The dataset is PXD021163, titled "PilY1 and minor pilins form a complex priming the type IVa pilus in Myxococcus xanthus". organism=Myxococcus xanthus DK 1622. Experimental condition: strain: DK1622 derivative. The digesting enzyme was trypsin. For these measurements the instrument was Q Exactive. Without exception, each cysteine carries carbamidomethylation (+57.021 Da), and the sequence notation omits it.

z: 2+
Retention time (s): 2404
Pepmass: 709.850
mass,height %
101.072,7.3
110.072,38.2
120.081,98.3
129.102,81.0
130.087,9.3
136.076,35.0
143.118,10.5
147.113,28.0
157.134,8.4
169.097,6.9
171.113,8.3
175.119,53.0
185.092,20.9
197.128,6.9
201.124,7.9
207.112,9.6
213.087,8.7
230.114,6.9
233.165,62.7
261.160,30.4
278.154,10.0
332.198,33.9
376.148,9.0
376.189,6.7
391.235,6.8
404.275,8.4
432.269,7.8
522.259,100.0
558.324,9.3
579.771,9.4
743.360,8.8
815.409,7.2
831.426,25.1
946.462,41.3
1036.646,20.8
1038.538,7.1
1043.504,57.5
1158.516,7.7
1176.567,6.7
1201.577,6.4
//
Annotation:
101.072  imm Q
120.081  imm F
175.119  y_1
185.092  int. DP-CO
213.087  int. DP
230.114  int. QT
233.165  a_2
261.160  b_2
376.189  b_3
522.259  y_9 2+
579.771  y_10 2+
831.426  y_7
946.462  y_8
1043.504  y_9
1158.516  y_10
Suggested sequence: FLDPDGQEQTLR
Match probability: 0.90
Mods: none | Chemical formula: C61H95N17O22 | Calculated monoisotopic mass: 1417.6838 Da | Matched intensity: 58% | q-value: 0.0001 | Protein match: Peptide deformylase (def, Q1DCD6) | Location: 112-123 | Organism: Myxococcus xanthus